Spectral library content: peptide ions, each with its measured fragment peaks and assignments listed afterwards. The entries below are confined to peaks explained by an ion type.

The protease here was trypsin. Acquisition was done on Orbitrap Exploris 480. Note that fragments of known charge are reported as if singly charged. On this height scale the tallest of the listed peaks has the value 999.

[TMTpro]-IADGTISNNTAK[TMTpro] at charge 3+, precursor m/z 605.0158
202.0816	51	internal SN
216.0973	39	internal NT
229.0925	45	internal NN
305.2139	178	cleaved tag
390.3028	64	a1
418.2977	294	b1
451.3192	821	y1
489.3343	148	b2
522.3560	678	y2
623.4030	197	y3
661.3824	365	b4
720.4191	44	y4-NH3
734.4352	173	a5
737.4458	66	y4
744.4196	566	b5-H2O
762.4297	999	b5
834.4598	38	y5-NH3
857.5052	50	b6-H2O
875.5138	149	b6
920.5081	49	y6-H2O
921.4941	68	y6-NH3
944.5363	39	b7-H2O
962.5471	77	b7
Probability correct: 0.99

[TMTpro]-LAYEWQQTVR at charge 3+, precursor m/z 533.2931
112.0863	40	imm. R-NH3
136.0753	915	imm. Y
159.0913	999	imm. W
175.1185	315	y1
305.2138	328	cleaved tag
375.2337	129	y3
390.3026	128	a1
418.2975	614	b1
485.2811	62	y4-H2O
489.3345	960	b2
503.2922	443	y4
614.3250	254	y5-NH3
624.4031	106	a3
631.3507	385	y5
652.3972	418	b3
753.4463	76	a4
781.4391	453	b4
817.4291	294	y6
Probability correct: 0.99

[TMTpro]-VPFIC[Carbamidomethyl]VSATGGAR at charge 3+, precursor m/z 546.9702
112.0868	24	imm. R-NH3
120.0806	63	imm. F
145.0970	40	internal AT-CO
158.0923	33	y1-NH3
173.0919	39	internal AT
175.1189	93	y1
232.1112	108	internal C[Carbamidomethyl]V-CO
246.1550	14	y2
260.1059	38	internal C[Carbamidomethyl]V
286.1502	18	y3-NH3
301.1556	14	y7-H2O^2+
305.2143	86	cleaved tag
343.1718	36	y4-NH3
360.1989	55	y4
376.2876	109	a1
404.2824	999	b1
501.3352	34	b2
601.3033	27	y7-H2O
619.3151	562	y7
620.4079	106	a3
648.4034	795	b3
700.3684	13	y8-H2O
718.3832	228	y8
733.4929	49	a4
761.4869	252	b4
878.4139	269	y9
921.5162	37	b5
991.4977	21	y10
Probability correct: 0.99

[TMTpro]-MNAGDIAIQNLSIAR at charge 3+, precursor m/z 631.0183
157.1332	45	internal IA-CO
173.1278	32	internal LS-CO
175.1183	86	y1
185.1275	16	internal IA
201.1229	39	internal LS
242.1491	29	internal IQ
243.1083	22	internal QN
246.1553	78	y2
305.2136	106	cleaved tag
356.1917	28	internal IQN
359.2385	19	y3
436.2542	69	b1
446.2710	108	y4
550.2967	201	b2
559.3560	43	y5
621.3336	41	b3
661.3278	17	b4-NH3
673.3972	151	y6
678.3540	35	b4
784.4307	70	y7-NH3
793.3804	999	b5
801.4550	318	y7
906.4652	81	b6
914.5399	294	y8
977.5024	140	b7
985.5762	227	y9
Probability correct: 0.99

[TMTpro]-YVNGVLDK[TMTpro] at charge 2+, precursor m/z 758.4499
136.0749	21	imm. Y
271.1388	28	internal VNG
305.2132	273	cleaved tag
440.2813	194	a1
451.3185	453	y1
468.2762	473	b1
539.3497	41	a2
566.3434	161	y2
567.3447	260	b2
679.4285	240	y3
681.3883	168	b3
738.4093	177	b4
778.4951	34	y4
809.4808	119	a5
835.5185	167	y5
837.4747	265	b5
932.5411	31	b6-H2O
949.5615	107	y6
950.5594	178	b6
1048.6323	140	y7
1065.5854	258	b7
1515.8934	999	prec
Probability correct: 0.90